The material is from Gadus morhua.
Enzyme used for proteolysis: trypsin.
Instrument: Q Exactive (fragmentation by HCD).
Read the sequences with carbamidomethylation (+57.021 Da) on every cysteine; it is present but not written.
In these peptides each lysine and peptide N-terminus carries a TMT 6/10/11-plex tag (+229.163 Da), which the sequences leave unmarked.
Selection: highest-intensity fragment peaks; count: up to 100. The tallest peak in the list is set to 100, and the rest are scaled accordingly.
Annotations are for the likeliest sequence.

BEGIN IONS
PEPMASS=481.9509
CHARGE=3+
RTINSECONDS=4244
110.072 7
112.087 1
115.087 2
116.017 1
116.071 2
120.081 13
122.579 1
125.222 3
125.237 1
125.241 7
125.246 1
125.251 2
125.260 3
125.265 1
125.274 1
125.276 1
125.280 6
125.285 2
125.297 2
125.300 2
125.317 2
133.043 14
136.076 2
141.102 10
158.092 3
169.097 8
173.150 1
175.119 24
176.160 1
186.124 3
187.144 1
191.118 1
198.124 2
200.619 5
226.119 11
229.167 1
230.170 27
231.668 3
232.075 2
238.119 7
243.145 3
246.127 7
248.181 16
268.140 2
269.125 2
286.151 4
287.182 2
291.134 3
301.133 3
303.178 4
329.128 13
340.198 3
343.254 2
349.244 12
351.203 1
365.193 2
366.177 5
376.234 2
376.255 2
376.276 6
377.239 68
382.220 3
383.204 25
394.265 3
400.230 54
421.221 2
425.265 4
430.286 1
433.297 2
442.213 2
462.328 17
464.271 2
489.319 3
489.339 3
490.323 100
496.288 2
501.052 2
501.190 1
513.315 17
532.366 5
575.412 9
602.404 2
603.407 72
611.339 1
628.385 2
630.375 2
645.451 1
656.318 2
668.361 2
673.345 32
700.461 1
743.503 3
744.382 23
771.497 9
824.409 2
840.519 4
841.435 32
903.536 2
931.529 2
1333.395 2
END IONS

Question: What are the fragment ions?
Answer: 175.119 y1 +R; 303.178 y2 +Q; 400.230 y3 +P; 200.619 y3²⁺; 513.315 y4 +L; 673.345 y5 +C; 744.382 y6 +A; 841.435 y7 +P; 421.221 y7²⁺; 377.239 b1 +F; 490.323 b2 +I; 603.407 b3 +I; 700.461 b4 +P; 771.497 b5 +A; 931.529 b6 +C; 158.092 y1-NH3; 286.151 y2-NH3; 382.220 y3-H2O; 383.204 y3-NH3; 496.288 y4-NH3; 656.318 y5-NH3; 824.409 y7-NH3; 349.244 a1; 462.328 a2; 575.412 a3; 743.503 a5; 903.536 a6; 141.102 int(PA-CO); 169.097 int(PA); 198.124 int(PQ-CO); 226.119 int(PQ); 232.075 int(AC); 329.128 int(PAC); 442.213 int(IPAC); 112.087 imm. R-NH3; 120.081 imm. F; 133.043 imm. C(cam); 230.170 whole tag

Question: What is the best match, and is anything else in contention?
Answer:
#1 FIIPACLPQR: secure